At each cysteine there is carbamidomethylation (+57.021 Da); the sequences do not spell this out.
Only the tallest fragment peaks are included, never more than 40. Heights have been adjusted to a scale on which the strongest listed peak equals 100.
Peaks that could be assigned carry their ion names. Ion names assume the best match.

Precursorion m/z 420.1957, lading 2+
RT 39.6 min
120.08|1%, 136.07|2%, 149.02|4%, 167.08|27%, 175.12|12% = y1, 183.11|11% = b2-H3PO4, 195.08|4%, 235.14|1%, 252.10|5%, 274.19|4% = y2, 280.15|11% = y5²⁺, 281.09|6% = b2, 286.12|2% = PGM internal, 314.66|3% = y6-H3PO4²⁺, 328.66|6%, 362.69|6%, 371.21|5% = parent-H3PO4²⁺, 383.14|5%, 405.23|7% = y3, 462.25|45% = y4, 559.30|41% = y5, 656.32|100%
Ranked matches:
  LS[Phospho]PGMVR (almost certain, 99%)
Modified residues: phosphorylation on S2
Calculated mass: 838.3772 Da
Precursor mass error: -0.5 ppm
Matched intensity: 48%
Protein match: Filamin-A (FLNA, P21333)
Protein positions: 1458-1464
Measured neutral mass: 838.377 Da
Stretches of unproven order: L1-S2

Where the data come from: The sample derives from Homo sapiens. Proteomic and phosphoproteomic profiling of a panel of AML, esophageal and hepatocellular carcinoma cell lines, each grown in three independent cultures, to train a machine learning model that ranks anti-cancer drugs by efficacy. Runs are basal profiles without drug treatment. Recorded for this sample: material: cancer cell line. Proteins were subjected to digestion with trypsin. The data come from Q Exactive Plus.